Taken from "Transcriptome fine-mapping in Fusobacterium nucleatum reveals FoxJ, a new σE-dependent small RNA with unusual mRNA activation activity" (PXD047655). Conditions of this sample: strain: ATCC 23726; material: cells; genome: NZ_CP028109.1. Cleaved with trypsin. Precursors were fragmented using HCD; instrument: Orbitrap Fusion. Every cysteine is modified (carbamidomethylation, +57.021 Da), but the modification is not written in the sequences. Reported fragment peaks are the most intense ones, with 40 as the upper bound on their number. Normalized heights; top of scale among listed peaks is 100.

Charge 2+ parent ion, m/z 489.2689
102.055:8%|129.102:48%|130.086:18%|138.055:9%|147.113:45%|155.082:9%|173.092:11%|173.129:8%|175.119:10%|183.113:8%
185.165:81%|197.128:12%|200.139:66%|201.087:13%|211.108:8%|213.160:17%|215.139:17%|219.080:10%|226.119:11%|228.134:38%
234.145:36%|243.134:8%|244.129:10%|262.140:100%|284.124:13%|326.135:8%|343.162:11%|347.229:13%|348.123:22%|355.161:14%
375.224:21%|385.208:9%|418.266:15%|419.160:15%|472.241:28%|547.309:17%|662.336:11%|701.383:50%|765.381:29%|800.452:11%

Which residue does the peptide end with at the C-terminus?
Lysine, K.

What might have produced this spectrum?
IVAM[Oxidation]EALSK (fairly confident, 85%) or LVAM[Oxidation]EALSK (doubtful, 15%)
The I/L forms fit the peaks equally well.

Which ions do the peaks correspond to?
y1 +K = 147.113, y2 +S = 234.145, y3 +L = 347.229, y4 +A = 418.266, y5 +E = 547.309, y7 +AM[Oxidation] = 765.381, b2 +IV = 213.160, y1-H2O = 129.102, y1-NH3 = 130.086, y7-CH4SO = 701.383, y8-CH4SO = 800.452, a2 = 185.165, internal-AM[Oxidation]E = 348.123, internal-AM[Oxidation]EA = 419.160, immonium E = 102.055

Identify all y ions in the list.
y1, y2, y3, y4, y5 and y7.

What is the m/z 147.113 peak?
m/z: 147.113 | Ion: y1 | Description: the last residue (K), charge 1+

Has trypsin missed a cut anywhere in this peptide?
No, none.